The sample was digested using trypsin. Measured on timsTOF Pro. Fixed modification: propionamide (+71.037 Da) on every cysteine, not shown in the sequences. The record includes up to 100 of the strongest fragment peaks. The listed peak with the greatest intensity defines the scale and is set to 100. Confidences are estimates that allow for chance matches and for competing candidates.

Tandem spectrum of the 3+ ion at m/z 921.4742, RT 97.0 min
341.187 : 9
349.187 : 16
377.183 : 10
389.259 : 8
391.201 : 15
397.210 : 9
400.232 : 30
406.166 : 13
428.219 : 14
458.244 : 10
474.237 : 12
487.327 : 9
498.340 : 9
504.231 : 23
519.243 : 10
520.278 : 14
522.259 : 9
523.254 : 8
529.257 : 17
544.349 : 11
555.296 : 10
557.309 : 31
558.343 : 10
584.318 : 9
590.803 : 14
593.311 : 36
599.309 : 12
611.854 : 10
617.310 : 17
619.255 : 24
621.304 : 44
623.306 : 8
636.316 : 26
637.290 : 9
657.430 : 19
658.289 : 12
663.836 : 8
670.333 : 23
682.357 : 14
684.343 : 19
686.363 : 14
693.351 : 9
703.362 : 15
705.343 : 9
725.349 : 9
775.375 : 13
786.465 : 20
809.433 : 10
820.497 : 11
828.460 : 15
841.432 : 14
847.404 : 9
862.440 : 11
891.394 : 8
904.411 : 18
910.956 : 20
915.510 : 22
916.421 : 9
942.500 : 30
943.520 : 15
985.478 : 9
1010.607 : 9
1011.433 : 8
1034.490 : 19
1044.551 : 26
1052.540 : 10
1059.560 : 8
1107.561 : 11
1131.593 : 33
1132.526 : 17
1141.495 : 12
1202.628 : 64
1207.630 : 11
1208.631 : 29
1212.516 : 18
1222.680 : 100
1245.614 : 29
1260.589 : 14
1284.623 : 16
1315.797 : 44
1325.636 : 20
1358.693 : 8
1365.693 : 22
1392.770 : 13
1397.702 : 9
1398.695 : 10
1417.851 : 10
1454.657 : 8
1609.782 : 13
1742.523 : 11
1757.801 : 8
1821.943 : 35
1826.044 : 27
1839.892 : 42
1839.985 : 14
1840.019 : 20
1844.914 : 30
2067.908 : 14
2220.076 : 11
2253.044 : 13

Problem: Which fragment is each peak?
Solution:
487.327: y4
544.349: y5 +G
657.430: y6 +I
786.465: y7 +E
915.510: y8 +E
1044.551: y9 +E
1131.593: y10 +S
1202.628: y11 +A
1365.693: y12 +Y
862.440: y15^2 +CAL
910.956: y16^2 +P
2220.076: y20
942.500: b9
1284.623: b12 +PCA
1397.702: b13 +L
593.311: y11-17^2
1398.695: b13+i

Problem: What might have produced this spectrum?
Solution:
1) TVTLQGNLDPCALYASEEEIGQLVK, 99%

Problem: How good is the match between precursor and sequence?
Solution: The expected m/z is 921.4687, making the error +5.9 ppm.